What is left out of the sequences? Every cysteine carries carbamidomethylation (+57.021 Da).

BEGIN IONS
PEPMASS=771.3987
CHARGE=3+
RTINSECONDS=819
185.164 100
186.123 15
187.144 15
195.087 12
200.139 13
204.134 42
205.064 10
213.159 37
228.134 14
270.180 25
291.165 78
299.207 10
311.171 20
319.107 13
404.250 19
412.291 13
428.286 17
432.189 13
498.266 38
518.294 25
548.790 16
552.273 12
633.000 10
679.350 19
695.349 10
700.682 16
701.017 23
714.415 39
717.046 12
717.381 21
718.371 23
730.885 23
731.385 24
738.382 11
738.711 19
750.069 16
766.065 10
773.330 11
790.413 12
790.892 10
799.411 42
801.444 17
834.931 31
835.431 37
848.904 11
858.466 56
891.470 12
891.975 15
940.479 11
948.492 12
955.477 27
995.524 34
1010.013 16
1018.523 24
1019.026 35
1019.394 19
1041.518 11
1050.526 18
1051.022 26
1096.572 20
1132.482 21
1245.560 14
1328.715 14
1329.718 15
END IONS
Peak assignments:
* 204.13 = y2 +GK
* 291.17 = y3 +S
* 404.25 = y4 +I
* 518.29 = y5 +N
* 714.42 = y7 +PV
* 801.44 = y8 +S
* 858.47 = y9 +G
* 995.52 = y10 +H
* 498.27 = y10^2
* 1096.57 = y11 +T
* 548.79 = y11^2
* 730.89 = y15^2
* 799.41 = y16^2 +H
* 834.93 = y17^2 +A
* 891.47 = y18^2 +L
* 948.49 = y19^2 +N
* 1050.53 = y21^2 +GM[Oxidation]
* 700.68 = y21^3
* 738.38 = y22^3 +L
* 213.16 = b2 +VL
* 270.18 = b3 +G
* 552.27 = b11^2
* 186.12 = y2-18
* 1328.72 = y13-18
* 790.41 = y16-18^2
* 1018.52 = y21-64^2
* 1041.52 = y21-18^2
* 790.89 = b16-18^2
* 185.16 = a2
* 750.07 = p-64^3
* 195.09 = int HG
* 200.14 = int NL-28
* 205.06 = int GM[Oxidation]
* 228.13 = int NL
* 311.17 = int PVN
* 319.11 = int GM[Oxidation]N
* 432.19 = int LGM[Oxidation]N
* 701.02 = y21^3 isotope
* 731.39 = y15^2 isotope
* 738.71 = y22^3 isotope
* 835.43 = y17^2 isotope
* 891.98 = y18^2 isotope
* 1019.03 = y21-64^2 isotope
* 1051.02 = y21^2 isotope
* 1329.72 = y13-18 isotope
Shortlist:
1. VLGM[Oxidation]NLAHGGHLTHGSPVNISGK | 0.99
Modifications: oxidation on M4; Formula: C99H162N32O30S; Matched intensity: 79%; Neutral mass: 2311.174 Da; Order taken from the database: G9-H11, P17-V18, G22-K23

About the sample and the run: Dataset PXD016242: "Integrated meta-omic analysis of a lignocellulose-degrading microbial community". The sample: organism: SEM1b microbial consortium (Ruminiclostridium thermocellum, Coprothermobacter proteolyticus, Methanothermobacter thermautotrophicus and others); material: cells from culture; medium: spruce cellulose medium; time: 18 h. The protein sample was treated with trypsin for digestion. The fragmentation method was HCD, and the measurements were made on Q Exactive.